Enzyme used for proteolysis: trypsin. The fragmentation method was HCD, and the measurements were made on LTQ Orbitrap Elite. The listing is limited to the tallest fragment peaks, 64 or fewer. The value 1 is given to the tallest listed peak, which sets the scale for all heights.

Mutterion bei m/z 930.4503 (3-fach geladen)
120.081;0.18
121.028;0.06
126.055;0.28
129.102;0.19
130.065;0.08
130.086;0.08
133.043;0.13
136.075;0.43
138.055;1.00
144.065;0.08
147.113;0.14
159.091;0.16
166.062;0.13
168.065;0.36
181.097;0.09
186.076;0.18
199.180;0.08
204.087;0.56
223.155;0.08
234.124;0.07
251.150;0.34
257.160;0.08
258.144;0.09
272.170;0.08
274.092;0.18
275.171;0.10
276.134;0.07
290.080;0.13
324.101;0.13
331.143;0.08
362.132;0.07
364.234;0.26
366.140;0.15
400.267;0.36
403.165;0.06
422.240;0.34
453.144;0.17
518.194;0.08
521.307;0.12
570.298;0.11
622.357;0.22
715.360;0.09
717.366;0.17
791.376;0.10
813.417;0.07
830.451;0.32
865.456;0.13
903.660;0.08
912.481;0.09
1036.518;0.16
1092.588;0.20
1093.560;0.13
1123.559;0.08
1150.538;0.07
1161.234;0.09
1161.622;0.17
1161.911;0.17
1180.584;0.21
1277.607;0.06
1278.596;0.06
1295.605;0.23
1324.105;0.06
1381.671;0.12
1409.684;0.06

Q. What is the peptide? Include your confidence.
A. KANQQFLVYC(+57.02)EIDGSGNGWTVFQK (prob. 99%)

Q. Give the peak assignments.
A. F immonium (120.081), y1-H2O (129.102), y1-NH3 (130.086), C(cam) immonium (133.043), Y immonium (136.075), y1 (147.113), W immonium (159.091), y2-H2O (257.160), y2-NH3 (258.144), y2 (275.171), int. C(+57.02)EI (403.165), y3 (422.240), int. YC(+57.02)E (453.144), int. C(+57.02)EID (518.194), y4 (521.307), b5 (570.298), y5 (622.357), b6 (717.366), b7-NH3 (813.417), b7 (830.451), y7 (865.456), b8-NH3 (912.481), y9 (1036.518), b9 (1092.588), y10 (1123.559), y11 (1180.584), y12-H2O (1277.607), y12 (1295.605), b11 (1381.671)

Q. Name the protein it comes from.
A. Fibrinogen gamma chain (FGG, P02679), residues 199 to 222.

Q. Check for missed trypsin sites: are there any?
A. Cleavage was missed after K1, for a total of 1.

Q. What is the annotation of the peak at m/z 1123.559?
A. That peak, m/z 1123.559, is y10: the last 10 residues (SGNGWTVFQK), charge 1+.

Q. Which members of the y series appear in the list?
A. y1, y2, y3, y4, y5, y7, y9, y10, y11 and y12.